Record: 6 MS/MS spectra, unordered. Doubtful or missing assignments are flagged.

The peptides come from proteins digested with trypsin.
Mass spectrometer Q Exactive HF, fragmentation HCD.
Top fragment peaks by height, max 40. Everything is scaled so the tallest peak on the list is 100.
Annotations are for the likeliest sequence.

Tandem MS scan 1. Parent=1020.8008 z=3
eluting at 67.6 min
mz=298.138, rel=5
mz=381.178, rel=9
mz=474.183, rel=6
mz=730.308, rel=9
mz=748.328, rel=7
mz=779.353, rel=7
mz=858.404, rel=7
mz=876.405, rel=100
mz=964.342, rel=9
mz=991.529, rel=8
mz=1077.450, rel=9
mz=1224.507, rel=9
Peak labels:
779.35 → y7
876.41 → y8
964.34 → b11
1224.51 → b13
381.18 → y7-H2O++
858.40 → y8-H2O
Best match: TGGGTEDSSGDIFIAFATGNDGLPPADYADK via the M+1 peak, probability 60%

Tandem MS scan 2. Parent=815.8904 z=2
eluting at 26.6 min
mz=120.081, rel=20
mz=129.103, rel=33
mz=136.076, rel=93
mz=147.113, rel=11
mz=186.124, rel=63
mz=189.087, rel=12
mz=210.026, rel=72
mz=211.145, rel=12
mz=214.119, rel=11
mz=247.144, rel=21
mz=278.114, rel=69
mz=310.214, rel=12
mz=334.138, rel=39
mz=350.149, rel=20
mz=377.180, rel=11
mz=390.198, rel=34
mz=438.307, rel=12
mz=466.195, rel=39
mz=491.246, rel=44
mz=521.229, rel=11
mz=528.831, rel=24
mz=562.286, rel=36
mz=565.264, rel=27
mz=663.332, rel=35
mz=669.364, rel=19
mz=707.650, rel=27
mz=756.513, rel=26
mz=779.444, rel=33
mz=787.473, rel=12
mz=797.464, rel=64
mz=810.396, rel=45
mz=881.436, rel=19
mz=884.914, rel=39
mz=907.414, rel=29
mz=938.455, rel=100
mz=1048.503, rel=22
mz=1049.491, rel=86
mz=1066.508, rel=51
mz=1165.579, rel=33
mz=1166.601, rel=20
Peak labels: none made
Best match: no confident match

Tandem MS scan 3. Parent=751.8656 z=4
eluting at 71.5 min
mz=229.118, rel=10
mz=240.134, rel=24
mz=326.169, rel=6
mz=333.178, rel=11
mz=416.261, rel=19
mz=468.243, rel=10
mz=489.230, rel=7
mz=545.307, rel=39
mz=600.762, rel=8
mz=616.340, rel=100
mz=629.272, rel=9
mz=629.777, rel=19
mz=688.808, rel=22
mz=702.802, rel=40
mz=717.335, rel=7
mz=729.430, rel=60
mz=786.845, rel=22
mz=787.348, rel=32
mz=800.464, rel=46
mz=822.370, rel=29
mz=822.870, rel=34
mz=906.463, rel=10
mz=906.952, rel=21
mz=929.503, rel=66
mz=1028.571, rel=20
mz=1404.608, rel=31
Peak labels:
416.26 → y3
545.31 → y4
616.34 → y5
729.43 → y6
800.46 → y7
929.50 → y8
1028.57 → y9
229.12 → b2
326.17 → b3
717.34 → b6
489.23 → int. PLYD
Best match: DIPLYDADVQ[Deamidated]QEEGFPASVEAIAEQIR, probability 35%; DIPLYDADVQQ[Deamidated]EEGFPASVEAIAEQIR, probability 30%; DIPLYDADVQQEEGFPASVEAIAEQIR via the M+1 peak, probability 25%
A deamidated peptide is hard to tell from a heavier isotope of the unmodified one.

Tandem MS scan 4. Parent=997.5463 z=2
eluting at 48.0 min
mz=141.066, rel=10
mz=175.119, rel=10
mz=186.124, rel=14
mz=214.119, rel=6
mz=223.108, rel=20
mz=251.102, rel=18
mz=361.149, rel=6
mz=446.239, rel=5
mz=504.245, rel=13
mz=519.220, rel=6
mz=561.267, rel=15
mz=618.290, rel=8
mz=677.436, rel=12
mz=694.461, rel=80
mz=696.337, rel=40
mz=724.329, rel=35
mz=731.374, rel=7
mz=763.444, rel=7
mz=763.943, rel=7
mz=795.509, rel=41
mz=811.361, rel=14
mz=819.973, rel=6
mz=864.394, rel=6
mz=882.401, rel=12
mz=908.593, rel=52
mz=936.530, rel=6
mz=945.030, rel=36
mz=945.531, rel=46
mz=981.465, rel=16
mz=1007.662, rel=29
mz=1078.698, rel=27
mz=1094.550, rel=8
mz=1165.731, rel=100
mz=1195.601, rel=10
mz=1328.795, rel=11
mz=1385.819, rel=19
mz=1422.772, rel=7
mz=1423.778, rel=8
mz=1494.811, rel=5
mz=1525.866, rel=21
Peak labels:
175.12 → y1
694.46 → y6
795.51 → y7
908.59 → y8
1007.66 → y9
1078.70 → y10
1165.73 → y11
1328.80 → y12
1385.82 → y13
251.10 → b2
677.44 → y6-NH3
945.03 → y17-H2O++
223.11 → a2
945.53 → y17-H2O++ M+1
Best match: SYIGM[Carbamidomethyl]GYSAVLTPPVILR, probability 70%

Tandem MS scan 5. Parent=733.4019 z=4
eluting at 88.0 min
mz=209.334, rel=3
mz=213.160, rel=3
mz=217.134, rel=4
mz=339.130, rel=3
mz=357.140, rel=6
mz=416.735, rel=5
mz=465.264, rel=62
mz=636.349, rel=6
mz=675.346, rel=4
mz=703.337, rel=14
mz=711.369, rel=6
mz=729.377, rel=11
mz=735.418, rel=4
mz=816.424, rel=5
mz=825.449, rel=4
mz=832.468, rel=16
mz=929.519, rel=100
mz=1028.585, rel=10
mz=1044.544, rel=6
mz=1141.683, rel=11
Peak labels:
636.35 → y5
735.42 → y6
832.47 → y7
416.74 → y7++
929.52 → y8
465.26 → y8++
1028.59 → y9
1141.68 → y10
729.38 → b8
357.14 → b4-H2O
711.37 → b8-H2O
213.16 → int. VI
Best match: DASTIAAVIIEPFSGSAGVIVPPVGYLQR via the M+3 peak, probability 90%
Bond coverage: 7 of 28

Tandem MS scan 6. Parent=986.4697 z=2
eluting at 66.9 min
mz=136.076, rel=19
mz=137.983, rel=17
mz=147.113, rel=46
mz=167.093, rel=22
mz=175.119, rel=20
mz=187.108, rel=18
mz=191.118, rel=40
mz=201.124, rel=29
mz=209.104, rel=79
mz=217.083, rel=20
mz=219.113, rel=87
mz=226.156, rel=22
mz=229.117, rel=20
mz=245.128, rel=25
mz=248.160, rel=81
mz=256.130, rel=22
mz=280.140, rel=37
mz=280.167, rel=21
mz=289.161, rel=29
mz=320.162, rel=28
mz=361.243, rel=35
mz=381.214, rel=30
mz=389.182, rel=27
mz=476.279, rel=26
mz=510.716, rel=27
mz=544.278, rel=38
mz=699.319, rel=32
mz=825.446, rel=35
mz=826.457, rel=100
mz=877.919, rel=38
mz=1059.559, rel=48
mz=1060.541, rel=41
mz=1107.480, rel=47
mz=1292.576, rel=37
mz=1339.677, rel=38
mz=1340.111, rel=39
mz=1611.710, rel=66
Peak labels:
147.11 → y1
248.16 → y2
361.24 → y3
476.28 → y4
1059.56 → y8
219.11 → b2
320.16 → b3
1107.48 → b9
1611.71 → b13
389.18 → b4-H2O
191.12 → a2
Best match: AFTSEEFTH[Carbamidomethyl]FLEDLTK, probability 70%